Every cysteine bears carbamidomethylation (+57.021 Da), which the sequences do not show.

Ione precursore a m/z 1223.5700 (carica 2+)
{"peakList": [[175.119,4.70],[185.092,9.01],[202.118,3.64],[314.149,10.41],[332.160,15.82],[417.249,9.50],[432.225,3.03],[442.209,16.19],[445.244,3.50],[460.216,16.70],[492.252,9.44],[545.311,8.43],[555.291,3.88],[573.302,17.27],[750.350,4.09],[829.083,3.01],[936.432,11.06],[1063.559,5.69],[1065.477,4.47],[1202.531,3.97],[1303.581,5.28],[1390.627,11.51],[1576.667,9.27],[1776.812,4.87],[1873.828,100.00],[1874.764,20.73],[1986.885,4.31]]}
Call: GAPSFIPAEWSTHEWSGNPYGR
Assignment confidence: 99%
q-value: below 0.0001
Residues whose order the peaks leave open: G1-F5, P7-E9, S16-N18, P19-G21
Peak identities:
y1	175.119
int PS	185.092
int PSF-H2O	314.149
int PSF	332.160
a5	432.225
b5-H2O	442.209
int PSFI	445.244
b5	460.216
y4	492.252
a6	545.311
b6-H2O	555.291
b6	573.302
y7	750.350
y8	936.432
y9	1065.477
y10	1202.531
y11	1303.581
y12	1390.627
y13	1576.667
y16	1873.828
y17	1986.885

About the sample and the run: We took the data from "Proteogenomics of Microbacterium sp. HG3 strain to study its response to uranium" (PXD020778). The sample analysed here came from Microbacterium sp. Conditions of this sample: strain: HG3. Proteolysis was carried out with trypsin. Recorded on Q Exactive HF.